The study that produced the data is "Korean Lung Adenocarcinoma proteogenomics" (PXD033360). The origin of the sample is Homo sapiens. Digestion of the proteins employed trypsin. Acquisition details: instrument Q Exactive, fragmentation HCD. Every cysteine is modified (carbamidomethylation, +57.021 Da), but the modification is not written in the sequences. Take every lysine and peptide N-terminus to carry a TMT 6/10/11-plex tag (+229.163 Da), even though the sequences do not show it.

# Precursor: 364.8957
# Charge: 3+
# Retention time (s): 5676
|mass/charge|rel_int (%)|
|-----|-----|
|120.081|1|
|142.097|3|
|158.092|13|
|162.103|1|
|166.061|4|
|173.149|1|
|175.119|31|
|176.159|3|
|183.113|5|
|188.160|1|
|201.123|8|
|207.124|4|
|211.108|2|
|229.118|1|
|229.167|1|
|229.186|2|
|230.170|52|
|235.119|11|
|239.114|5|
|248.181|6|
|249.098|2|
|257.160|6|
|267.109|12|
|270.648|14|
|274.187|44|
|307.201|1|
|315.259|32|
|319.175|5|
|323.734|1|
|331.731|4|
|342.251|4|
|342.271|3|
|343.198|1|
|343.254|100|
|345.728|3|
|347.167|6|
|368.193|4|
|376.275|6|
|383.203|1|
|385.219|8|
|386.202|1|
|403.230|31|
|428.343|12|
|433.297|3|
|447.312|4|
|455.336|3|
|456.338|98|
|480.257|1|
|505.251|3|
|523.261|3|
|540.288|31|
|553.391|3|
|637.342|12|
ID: LLPHEVR
Certainty: very strong
Elemental formula: C47[13C]4H86N13[15N]O12; Error: -0.1 ppm; Observed mass: 1091.665 Da; Order not fixed by the main ion series: none
Fragment ions:
m/z 175.119: y1
m/z 274.187: y2
m/z 403.230: y3
m/z 540.288: y4
m/z 270.648: y4^2
m/z 637.342: y5
m/z 319.175: y5^2
m/z 343.254: b1
m/z 456.338: b2
m/z 553.391: b3
m/z 345.728: b4^2
m/z 158.092: y1-17
m/z 257.160: y2-17
m/z 385.219: y3-18
m/z 386.202: y3-17
m/z 523.261: y4-17
m/z 315.259: a1
m/z 428.343: a2
m/z 201.123: int EV-28
m/z 207.124: int PH-28
m/z 211.108: int EV-18
m/z 229.118: int EV
m/z 235.119: int PH
m/z 239.114: int HE-28
m/z 249.098: int HE-18
m/z 267.109: int HE
m/z 230.170: intact tag